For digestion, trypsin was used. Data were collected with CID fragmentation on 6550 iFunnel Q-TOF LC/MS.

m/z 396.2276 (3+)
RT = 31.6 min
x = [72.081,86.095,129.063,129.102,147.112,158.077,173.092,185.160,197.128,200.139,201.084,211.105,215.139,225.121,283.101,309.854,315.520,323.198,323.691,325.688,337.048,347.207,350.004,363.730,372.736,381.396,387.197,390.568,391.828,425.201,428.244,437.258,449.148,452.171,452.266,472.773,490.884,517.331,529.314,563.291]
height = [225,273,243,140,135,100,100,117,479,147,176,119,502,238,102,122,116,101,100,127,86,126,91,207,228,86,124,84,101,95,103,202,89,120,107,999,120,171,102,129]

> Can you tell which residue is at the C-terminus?
K = lysine.

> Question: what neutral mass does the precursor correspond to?
1185.661 Da. Working: subtract the proton mass 1.00728 from the m/z, then multiply by 3.

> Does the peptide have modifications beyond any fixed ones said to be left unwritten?
No, none to report.

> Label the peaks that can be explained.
[(147.112, "y1 +K"), (517.331, "y4 +ELK"), (323.198, "y5²⁺ +Q"), (372.736, "y6²⁺ +V"), (437.258, "y7²⁺ +E"), (472.773, "y8²⁺ +A"), (315.520, "y8³⁺"), (529.314, "y9²⁺ +I"), (129.102, "y1-H2O"), (363.730, "y6-H2O²⁺"), (428.244, "y7-H2O²⁺"), (225.121, "b2-H2O"), (425.201, "b4-H2O"), (215.139, "a2"), (173.092, "int AE-CO"), (201.084, "int AE"), (72.081, "imm. V"), (86.095, "imm. L/I")]

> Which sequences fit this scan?
EIAEVQELKK - high, 99%